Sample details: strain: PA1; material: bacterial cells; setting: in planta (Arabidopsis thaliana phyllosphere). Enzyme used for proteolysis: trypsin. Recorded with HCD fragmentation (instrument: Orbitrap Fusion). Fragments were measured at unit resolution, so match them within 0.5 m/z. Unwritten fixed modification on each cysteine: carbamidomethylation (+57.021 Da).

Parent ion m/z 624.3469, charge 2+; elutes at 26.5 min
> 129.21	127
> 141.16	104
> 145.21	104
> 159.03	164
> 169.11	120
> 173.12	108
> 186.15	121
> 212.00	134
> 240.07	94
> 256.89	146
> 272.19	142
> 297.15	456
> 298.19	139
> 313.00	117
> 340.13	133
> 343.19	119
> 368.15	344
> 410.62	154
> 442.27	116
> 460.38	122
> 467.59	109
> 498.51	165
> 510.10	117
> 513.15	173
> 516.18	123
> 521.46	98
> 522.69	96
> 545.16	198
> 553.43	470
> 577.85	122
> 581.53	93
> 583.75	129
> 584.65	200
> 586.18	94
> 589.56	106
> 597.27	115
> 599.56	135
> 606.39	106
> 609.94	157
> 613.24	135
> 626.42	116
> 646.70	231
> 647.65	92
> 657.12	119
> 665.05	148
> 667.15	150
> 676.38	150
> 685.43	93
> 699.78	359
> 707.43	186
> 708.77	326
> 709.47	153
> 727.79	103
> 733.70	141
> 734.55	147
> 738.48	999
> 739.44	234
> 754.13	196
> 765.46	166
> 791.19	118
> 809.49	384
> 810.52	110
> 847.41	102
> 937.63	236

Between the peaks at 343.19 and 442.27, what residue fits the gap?
A gap of 99.08 fits valine (V), residue mass 99.07.

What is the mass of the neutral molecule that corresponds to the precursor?
1246.679 Da; that is (m/z − 1.00728) times 2.

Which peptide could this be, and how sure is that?
AAPAQAPAQVPAR (0.98)

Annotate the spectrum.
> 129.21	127 unassigned
> 141.16	104 unassigned
> 145.21	104 unassigned
> 159.03	164 unassigned
> 169.11	120 unassigned
> 173.12	108 unassigned
> 186.15	121 unassigned
> 212.00	134 unassigned
> 240.07	94 b3+
> 256.89	146 unassigned
> 272.19	142 unassigned
> 297.15	456 unassigned
> 298.19	139 unassigned
> 313.00	117 unassigned
> 340.13	133 unassigned
> 343.19	119 y3+
> 368.15	344 unassigned
> 410.62	154 unassigned
> 442.27	116 y4+
> 460.38	122 unassigned
> 467.59	109 unassigned
> 498.51	165 unassigned
> 510.10	117 unassigned
> 513.15	173 unassigned
> 516.18	123 unassigned
> 521.46	98 unassigned
> 522.69	96 unassigned
> 545.16	198 unassigned
> 553.43	470 y11++
> 577.85	122 unassigned
> 581.53	93 unassigned
> 583.75	129 unassigned
> 584.65	200 unassigned
> 586.18	94 unassigned
> 589.56	106 unassigned
> 597.27	115 unassigned
> 599.56	135 unassigned
> 606.39	106 unassigned
> 609.94	157 unassigned
> 613.24	135 unassigned
> 626.42	116 unassigned
> 646.70	231 unassigned
> 647.65	92 unassigned
> 657.12	119 unassigned
> 665.05	148 unassigned
> 667.15	150 unassigned
> 676.38	150 unassigned
> 685.43	93 unassigned
> 699.78	359 unassigned
> 707.43	186 unassigned
> 708.77	326 unassigned
> 709.47	153 unassigned
> 727.79	103 unassigned
> 733.70	141 unassigned
> 734.55	147 unassigned
> 738.48	999 y7+
> 739.44	234 y7+ isotope
> 754.13	196 unassigned
> 765.46	166 unassigned
> 791.19	118 unassigned
> 809.49	384 y8+
> 810.52	110 y8+ isotope
> 847.41	102 unassigned
> 937.63	236 y9+

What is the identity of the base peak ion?
Assignment for m/z 738.48: y7+, i.e. the last 7 residues (PAQVPAR), charge 1+.

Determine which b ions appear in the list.
b3.

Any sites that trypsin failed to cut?
It has none.

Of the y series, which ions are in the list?
y3, y4, y7, y8, y9 and y11.